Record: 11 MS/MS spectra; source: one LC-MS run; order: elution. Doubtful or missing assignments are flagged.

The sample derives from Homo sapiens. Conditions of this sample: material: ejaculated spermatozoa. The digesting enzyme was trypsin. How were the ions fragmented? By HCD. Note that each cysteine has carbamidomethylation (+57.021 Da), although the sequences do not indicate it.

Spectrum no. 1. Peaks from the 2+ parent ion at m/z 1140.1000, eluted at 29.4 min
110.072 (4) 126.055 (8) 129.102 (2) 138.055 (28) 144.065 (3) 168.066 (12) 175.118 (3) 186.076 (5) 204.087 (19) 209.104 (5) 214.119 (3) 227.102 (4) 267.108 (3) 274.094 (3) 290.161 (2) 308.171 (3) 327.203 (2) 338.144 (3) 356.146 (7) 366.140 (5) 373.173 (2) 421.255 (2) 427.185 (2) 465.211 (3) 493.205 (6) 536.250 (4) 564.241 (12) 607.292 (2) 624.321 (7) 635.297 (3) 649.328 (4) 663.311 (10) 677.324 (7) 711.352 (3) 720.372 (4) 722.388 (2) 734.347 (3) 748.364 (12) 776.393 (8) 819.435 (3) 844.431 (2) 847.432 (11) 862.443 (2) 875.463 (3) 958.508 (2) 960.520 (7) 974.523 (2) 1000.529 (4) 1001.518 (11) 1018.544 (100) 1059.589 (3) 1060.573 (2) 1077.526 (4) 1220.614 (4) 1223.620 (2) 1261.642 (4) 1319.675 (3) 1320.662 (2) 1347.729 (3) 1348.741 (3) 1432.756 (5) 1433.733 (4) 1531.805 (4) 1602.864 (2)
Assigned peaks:
y1: 175.118
y5: 624.321
y6: 711.352
y9: 1018.544
y11: 1220.614
y12: 1319.675
y13: 1432.756
y14: 1531.805
y15: 1602.864
b6: 677.324
b7: 748.364
b8: 847.432
b9: 960.520
b10: 1059.589
b12: 1261.642
y5-NH3: 607.292
y9-H2O: 1000.529
y9-NH3: 1001.518
b16-H2O^2: 819.435
a6: 649.328
a7: 720.372
HA internal: 209.104
PE internal: 227.102
EH internal: 267.108
HAV internal: 308.171
EHA internal: 338.144
PEE internal: 356.146
HAVL internal: 421.255
APEE internal: 427.185
PEEH internal: 493.205
PEEHA internal: 564.241
PEEHAV internal: 663.311
immonium H: 110.072
Interpretation: IAPEEHAVLVSDPPLSPHTNR
How sure: probable, 90%
Other contenders: nothing close
Elemental formula: C100H159N29O32; Theoretical neutral mass: 2278.1706 Da; Source protein: Actin-like protein 7A (ACTL7A, Q9Y615); Order not fixed by the main ion series: I1-H6, S11-D12, P13-L15, P17-N20

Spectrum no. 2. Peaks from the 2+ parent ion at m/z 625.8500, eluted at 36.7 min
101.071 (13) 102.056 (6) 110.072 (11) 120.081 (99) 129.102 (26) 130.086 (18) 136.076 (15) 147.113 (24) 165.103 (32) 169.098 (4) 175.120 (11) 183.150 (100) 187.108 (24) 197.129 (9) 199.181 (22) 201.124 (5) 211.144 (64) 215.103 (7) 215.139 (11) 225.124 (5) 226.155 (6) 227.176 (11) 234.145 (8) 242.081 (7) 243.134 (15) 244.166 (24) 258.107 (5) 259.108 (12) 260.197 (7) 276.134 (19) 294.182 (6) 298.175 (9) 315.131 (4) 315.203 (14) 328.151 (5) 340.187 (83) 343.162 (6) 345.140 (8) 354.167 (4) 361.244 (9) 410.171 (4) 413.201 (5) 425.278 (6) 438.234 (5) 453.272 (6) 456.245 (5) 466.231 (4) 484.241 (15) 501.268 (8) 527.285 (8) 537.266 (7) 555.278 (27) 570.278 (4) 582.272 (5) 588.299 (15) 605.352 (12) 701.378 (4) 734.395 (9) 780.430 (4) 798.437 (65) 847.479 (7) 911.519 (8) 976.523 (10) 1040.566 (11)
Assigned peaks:
y1: 147.113
y2: 244.166
y3: 315.203
y5: 501.268
y6: 588.299
y7: 701.378
y8: 798.437
y9: 911.519
y10: 1040.566
b2: 211.144
b3: 340.187
b4: 453.272
y1-H2O: 129.102
y1-NH3: 130.086
y2-H2O: 226.155
y3-NH3: 298.175
y5-NH3: 484.241
y8-H2O: 780.430
a2: 183.150
a4: 425.278
AP internal: 169.098
LS internal: 201.124
IE-CO internal: 215.139
IE-H2O internal: 225.124
IE internal: 243.134
GEA internal: 258.107
SGEA internal: 345.140
PLSGEA internal: 555.278
immonium E: 102.056
Interpretation: PIEIPLSGEAPK
How sure: probable, 90%
Other contenders: nothing close
Elemental formula: C57H95N13O18; Theoretical neutral mass: 1249.6918 Da; Source protein: LETM1 domain-containing protein LETM2, mitochondrial (LETM2, Q2VYF4); Order not fixed by the main ion series: P1-I2, G8-E9

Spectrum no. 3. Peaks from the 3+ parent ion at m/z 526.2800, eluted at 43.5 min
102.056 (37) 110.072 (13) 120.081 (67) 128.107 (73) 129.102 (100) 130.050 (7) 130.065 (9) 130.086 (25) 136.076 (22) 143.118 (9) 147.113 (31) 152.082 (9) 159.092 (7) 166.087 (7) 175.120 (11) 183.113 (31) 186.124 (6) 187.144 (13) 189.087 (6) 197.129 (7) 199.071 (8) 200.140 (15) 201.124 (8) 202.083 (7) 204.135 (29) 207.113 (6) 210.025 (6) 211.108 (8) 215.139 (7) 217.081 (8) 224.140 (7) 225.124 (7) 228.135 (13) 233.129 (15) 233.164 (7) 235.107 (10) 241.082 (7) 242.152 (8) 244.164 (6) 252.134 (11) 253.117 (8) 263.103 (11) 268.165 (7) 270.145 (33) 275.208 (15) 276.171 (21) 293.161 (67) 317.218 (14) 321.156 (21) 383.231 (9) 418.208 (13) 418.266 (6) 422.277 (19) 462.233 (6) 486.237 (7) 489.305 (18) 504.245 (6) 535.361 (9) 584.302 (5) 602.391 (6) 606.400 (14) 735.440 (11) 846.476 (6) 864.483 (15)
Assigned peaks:
y1: 147.113
y2: 275.208
y3: 422.277
y4: 535.361
y5: 606.400
y6: 735.440
y7: 864.483
b2: 270.145
b3: 383.231
b5: 584.302
y1-H2O: 129.102
y1-NH3: 130.086
y7-H2O: 846.476
b2-H2O: 252.134
b2-NH3: 253.117
a1: 128.107
a2: 242.152
immonium E: 102.056
immonium F: 120.081
Interpretation: [Acetyl]-INLNSEEEALFKK
How sure: secure, 99%
Other contenders: nothing close
Elemental formula: C70H113N17O24; Theoretical neutral mass: 1575.8144 Da; Source protein: L-lactate dehydrogenase C chain (LDHC, P07864); Order not fixed by the main ion series: I1-N2, N4-S5

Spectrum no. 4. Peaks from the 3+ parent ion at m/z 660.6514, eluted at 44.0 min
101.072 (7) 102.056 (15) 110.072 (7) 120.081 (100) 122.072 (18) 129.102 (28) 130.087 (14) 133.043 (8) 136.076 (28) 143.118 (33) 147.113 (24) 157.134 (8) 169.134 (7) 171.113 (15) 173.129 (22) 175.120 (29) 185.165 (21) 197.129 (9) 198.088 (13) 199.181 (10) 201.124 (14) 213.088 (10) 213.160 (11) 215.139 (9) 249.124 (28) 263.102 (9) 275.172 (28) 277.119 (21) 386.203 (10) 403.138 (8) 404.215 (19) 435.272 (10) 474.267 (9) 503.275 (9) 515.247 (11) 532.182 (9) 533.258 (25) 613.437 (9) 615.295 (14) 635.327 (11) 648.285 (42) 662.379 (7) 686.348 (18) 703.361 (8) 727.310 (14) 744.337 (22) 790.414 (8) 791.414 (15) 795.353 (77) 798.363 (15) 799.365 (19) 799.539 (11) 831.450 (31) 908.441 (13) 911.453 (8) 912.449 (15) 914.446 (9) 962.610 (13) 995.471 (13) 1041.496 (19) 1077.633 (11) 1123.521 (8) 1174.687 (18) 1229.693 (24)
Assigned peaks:
y1: 147.113
y3: 275.172
y4: 404.215
y5: 533.258
y6: 648.285
y7: 795.353
y8: 908.441
y9: 995.471
y11: 1123.521
b5: 615.295
b6: 744.337
b8: 914.446
y1-H2O: 129.102
y1-NH3: 130.087
y2-NH3: 201.124
y4-H2O: 386.203
y5-H2O: 515.247
b6-NH3: 727.310
IG-CO internal: 143.118
IG internal: 171.113
FD internal: 263.102
immonium E: 102.056
immonium F: 120.081
Interpretation: [Carbamyl]-VLNNMEIGASLFDEEGAK
How sure: secure, 99%
Other contenders: nothing close
Elemental formula: C84H134N22O31S; Theoretical neutral mass: 1978.9306 Da; Source protein: Phosphoglycerate kinase 2 (PGK2, P07205); Order not fixed by the main ion series: V1-M5, G16-A17

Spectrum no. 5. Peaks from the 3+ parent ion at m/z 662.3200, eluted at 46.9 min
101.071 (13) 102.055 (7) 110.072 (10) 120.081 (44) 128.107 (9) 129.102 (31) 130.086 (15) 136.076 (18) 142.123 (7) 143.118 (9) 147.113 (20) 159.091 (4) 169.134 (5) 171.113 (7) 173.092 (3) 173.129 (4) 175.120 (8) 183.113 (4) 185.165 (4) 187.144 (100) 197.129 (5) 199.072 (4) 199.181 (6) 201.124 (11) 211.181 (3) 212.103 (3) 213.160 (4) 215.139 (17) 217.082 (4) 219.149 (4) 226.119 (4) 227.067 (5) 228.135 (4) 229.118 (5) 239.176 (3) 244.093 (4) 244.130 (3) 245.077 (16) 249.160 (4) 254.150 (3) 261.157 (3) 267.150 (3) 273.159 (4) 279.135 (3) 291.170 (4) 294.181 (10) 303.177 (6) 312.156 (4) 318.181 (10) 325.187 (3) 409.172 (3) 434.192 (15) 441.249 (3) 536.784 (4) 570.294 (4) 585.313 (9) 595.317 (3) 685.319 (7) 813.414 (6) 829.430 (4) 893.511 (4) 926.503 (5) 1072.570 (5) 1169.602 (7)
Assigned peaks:
y1: 147.113
y2: 294.181
y3: 441.249
y4: 570.294
y5: 685.319
y6: 813.414
y7: 926.503
b2: 215.139
y1-H2O: 129.102
y1-NH3: 130.086
b2-H2O: 197.129
a2: 187.144
DL-CO internal: 201.124
ED-CO internal: 217.082
ED-H2O internal: 227.067
DL internal: 229.118
N[Deamidated]Q internal: 244.093
KD internal: 244.130
ED internal: 245.077
immonium Q: 101.071
immonium E: 102.055
immonium F: 120.081
Interpretation: TIEDLDEN[Deamidated]QLKDEFFK
How sure: uncertain, 55%
Other contenders: TIEDLDENQ[Deamidated]LKDEFFK - outside chance, 35%; TIEDLDENQLKDEFFK via the M+1 peak - outside chance, 5%
Source protein: Damage-control phosphatase ARMT1 (ARMT1, Q9H993)

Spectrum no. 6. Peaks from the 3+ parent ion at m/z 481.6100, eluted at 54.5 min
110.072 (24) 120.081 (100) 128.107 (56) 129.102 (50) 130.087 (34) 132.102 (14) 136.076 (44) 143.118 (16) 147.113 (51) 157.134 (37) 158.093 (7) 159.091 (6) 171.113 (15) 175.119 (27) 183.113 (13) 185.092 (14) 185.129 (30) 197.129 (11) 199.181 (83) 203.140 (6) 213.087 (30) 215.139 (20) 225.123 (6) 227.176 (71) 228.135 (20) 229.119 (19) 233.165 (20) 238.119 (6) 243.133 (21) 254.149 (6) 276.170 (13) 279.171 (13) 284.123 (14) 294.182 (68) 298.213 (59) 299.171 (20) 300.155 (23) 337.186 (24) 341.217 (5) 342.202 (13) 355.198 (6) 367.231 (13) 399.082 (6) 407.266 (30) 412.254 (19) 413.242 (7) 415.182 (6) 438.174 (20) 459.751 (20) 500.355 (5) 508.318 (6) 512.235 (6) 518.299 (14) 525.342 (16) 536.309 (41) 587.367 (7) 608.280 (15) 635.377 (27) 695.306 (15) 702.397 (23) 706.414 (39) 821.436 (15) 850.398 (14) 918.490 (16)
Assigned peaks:
y1: 147.113
y2: 294.182
y3: 407.266
y4: 536.309
y5: 635.377
y6: 706.414
y7: 821.436
y8: 918.490
y8^2: 459.751
b2: 227.176
b3: 298.213
b5: 525.342
y1-H2O: 129.102
y1-NH3: 130.087
y2-H2O: 276.170
y4-H2O: 518.299
b5-NH3: 508.318
a2: 199.181
AV-CO internal: 143.118
LA-CO internal: 157.134
AV internal: 171.113
PD-CO internal: 185.092
LA internal: 185.129
PD internal: 213.087
EL-CO internal: 215.139
EL-H2O internal: 225.123
LN internal: 228.135
VE internal: 229.119
EL internal: 243.133
PDA internal: 284.123
ALN internal: 299.171
AVE internal: 300.155
VEL internal: 342.202
LALN internal: 412.254
AVEL internal: 413.242
DAVE internal: 415.182
PDAVE internal: 512.235
immonium F: 120.081
Interpretation: LLALNPDAVELFK
How sure: probable, 90%
Other contenders: nothing close
Elemental formula: C68H111N15O19; Theoretical neutral mass: 1441.8181 Da; Source protein: Ubiquitin-associated domain-containing protein 1 (UBAC1, Q9BSL1); Order not fixed by the main ion series: L4-N5

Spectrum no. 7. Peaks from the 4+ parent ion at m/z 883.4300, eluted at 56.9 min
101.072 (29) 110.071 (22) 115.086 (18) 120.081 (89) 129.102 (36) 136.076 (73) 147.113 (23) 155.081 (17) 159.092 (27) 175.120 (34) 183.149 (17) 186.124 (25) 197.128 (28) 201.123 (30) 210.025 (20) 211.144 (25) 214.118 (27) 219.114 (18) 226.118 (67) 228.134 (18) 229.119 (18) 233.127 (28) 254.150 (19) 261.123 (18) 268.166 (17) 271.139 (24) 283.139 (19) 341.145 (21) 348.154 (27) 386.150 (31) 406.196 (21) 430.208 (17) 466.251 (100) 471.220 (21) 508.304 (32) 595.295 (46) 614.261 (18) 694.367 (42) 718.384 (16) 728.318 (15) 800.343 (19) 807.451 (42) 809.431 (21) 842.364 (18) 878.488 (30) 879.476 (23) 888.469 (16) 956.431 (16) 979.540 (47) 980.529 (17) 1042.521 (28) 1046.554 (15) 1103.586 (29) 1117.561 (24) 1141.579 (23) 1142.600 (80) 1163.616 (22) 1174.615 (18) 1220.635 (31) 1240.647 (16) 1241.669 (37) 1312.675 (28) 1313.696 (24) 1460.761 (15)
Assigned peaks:
y1: 175.120
y4: 466.251
y5: 595.295
y6: 694.367
y7: 807.451
y8: 878.488
y9: 979.540
y10: 1142.600
y11: 1241.669
b2: 229.119
b5: 614.261
b6: 800.343
b8: 956.431
a2: 201.123
VN-CO internal: 186.124
VN internal: 214.118
FA internal: 219.114
PQ internal: 226.118
VQ internal: 228.134
PY-CO internal: 233.127
PY internal: 261.123
GVN internal: 271.139
PAN internal: 283.139
DPQ internal: 341.145
PQC internal: 386.150
PANF internal: 430.208
PQCWGV internal: 728.318
immonium Q: 101.072
immonium H: 110.071
immonium F: 120.081
immonium Y: 136.076
immonium W: 159.092
Interpretation: LDPQCWGVNVQPYSGSPANFAVYTALVEPHGR via the M+1 peak
How sure: favoured, 80%
Other contenders: LDPQCWGVNVQPYSGSPAN[Deamidated]FAVYTALVEPHGR - outside chance, 5%
Source protein: Serine hydroxymethyltransferase, cytosolic (SHMT1, P34896)

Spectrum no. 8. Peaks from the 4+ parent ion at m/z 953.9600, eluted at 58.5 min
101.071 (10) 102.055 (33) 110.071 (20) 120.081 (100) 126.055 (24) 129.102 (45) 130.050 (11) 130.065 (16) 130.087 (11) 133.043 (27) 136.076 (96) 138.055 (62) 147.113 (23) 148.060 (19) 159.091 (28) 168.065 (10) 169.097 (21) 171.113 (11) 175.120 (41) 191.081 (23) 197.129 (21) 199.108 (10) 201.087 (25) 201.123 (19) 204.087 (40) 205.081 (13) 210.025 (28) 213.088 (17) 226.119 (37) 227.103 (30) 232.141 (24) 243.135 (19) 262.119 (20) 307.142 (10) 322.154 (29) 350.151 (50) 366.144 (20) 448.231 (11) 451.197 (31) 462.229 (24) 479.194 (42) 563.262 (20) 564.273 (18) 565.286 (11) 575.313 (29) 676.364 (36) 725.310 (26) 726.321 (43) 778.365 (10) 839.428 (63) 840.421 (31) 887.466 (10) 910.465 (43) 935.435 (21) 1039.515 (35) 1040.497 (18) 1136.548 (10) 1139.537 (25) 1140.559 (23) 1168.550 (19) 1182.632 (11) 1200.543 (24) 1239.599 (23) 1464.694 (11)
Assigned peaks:
y1: 175.120
y2: 232.141
y4: 462.229
y5: 575.313
y6: 676.364
y7: 839.428
y8: 910.465
y9: 1039.515
y10: 1168.550
y11: 1239.599
b11: 1182.632
immonium Q: 101.071
immonium E: 102.055
immonium F: 120.081
immonium C(cam): 133.043
immonium Y: 136.076
Interpretation: AMASINERPVIFALSNPTAQAECTAEEAYTLTEGR via the M+1 peak
How sure: outside chance, 35%
Other contenders: AMASINERPVIFALSN[Deamidated]PTAQAECTAEEAYTLTEGR - outside chance, 30%; AMASINERPVIFALSNPTAQ[Deamidated]AECTAEEAYTLTEGR - outside chance, 20%
Source protein: NAD-dependent malic enzyme, mitochondrial (ME2, P23368)

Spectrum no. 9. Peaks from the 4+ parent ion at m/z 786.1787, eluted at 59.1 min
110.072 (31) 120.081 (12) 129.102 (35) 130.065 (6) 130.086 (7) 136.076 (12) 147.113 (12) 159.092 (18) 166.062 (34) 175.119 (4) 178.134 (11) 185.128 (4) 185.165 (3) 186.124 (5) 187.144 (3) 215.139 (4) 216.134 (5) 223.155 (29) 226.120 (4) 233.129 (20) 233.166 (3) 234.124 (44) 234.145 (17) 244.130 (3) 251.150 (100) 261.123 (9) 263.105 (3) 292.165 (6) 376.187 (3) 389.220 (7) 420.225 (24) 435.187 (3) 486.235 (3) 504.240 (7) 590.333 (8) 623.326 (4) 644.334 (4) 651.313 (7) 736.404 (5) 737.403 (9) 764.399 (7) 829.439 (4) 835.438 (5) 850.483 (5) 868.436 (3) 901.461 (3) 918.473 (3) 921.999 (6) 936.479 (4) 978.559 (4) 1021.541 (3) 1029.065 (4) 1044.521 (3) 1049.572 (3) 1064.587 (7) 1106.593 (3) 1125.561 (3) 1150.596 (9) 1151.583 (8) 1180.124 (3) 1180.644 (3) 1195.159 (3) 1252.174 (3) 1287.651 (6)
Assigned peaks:
y1: 147.113
y2: 234.145
y3: 420.225
y5: 590.333
y6: 737.403
y7: 850.483
y10: 1150.596
y11: 1287.651
y11^2: 644.334
y15^2: 829.439
y17^2: 921.999
y19^2: 1029.065
y20^2: 1064.587
y23^2: 1252.174
b2: 251.150
b7: 901.461
y1-H2O: 129.102
y1-NH3: 130.086
y2-H2O: 216.134
a2: 223.155
IA internal: 185.128
GK internal: 186.124
TL-CO internal: 187.144
TL internal: 215.139
PY-CO internal: 233.129
KD internal: 244.130
PY internal: 261.123
DF internal: 263.105
YK internal: 292.165
DFI internal: 376.187
PYK internal: 389.220
PYKDF internal: 651.313
PYKDFI internal: 764.399
immonium H: 110.072
immonium F: 120.081
immonium Y: 136.076
immonium W: 159.092
Interpretation: LHPYKDFIATLGKLSGLHGQDLFGIWSK
How sure: secure, 99%
Other contenders: nothing close
Elemental formula: C149H225N37O38; Theoretical neutral mass: 3140.6811 Da; Source protein: Prostatic acid phosphatase (ACP3, P15309); Order not fixed by the main ion series: L1-H2, P3-K5, D6-F7, T10-L11, G12-K13, L14-L17, G19-D21, G24-I25

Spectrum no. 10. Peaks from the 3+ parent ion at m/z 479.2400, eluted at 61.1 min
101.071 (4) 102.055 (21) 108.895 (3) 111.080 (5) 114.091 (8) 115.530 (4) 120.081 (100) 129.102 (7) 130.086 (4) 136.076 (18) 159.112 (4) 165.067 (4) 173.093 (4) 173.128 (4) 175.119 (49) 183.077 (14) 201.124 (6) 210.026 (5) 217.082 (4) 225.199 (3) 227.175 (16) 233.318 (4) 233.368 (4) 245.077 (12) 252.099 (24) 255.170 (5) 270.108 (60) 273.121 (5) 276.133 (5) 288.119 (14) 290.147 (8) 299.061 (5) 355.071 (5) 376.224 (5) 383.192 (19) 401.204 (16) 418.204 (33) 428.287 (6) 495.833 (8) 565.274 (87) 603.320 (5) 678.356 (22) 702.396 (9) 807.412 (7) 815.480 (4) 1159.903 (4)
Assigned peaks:
y1: 175.119
y2: 290.147
y3: 418.204
y4: 565.274
y5: 678.356
b3: 288.119
b4: 401.204
y2-NH3: 273.121
b2-H2O: 183.077
b3-H2O: 270.108
b4-H2O: 383.192
a2: 173.093
SI-CO internal: 173.128
SI internal: 201.124
DE-CO internal: 217.082
II internal: 227.175
DE internal: 245.077
FQ internal: 276.133
immonium Q: 101.071
immonium E: 102.055
immonium F: 120.081
Interpretation: [Acetyl]-ASSIIDELFQDR
How sure: secure, 99%
Other contenders: nothing close
Elemental formula: C62H98N16O23; Theoretical neutral mass: 1434.6991 Da; Source protein: Clusterin (CLU, P10909); Order not fixed by the main ion series: A1-S3, I5-E7

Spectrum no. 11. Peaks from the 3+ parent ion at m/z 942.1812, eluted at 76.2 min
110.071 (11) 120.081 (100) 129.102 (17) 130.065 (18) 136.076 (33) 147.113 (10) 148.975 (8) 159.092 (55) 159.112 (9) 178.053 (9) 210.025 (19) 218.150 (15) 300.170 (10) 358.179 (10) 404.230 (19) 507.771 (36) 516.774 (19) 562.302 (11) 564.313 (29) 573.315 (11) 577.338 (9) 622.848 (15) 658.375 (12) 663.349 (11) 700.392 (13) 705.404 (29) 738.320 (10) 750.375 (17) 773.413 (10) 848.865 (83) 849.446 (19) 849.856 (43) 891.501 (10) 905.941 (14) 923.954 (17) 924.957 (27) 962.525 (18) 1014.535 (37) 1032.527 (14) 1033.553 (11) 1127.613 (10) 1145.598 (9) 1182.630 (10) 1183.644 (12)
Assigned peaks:
y1: 147.113
y2: 218.150
y3: 404.230
y5: 562.302
y6: 663.349
y7: 750.375
y8: 849.446
y9: 962.525
b3: 358.179
b9: 1032.527
y1-H2O: 129.102
y11-NH3^2: 622.848
b9-H2O: 1014.535
b10-H2O: 1127.613
immonium F: 120.081
immonium W: 159.092
Interpretation: LPM[Oxidation]IDFVVTLVATFLWLVSTSAWAK
How sure: probable, 90%
Other contenders: nothing close
Elemental formula: C137H210N28O34S; Theoretical neutral mass: 2823.5285 Da; Source protein: Synaptophysin-like protein 1 (SYPL1, Q16563); Order not fixed by the main ion series: L1-M3, I4-T9, L10-W16, S21-A22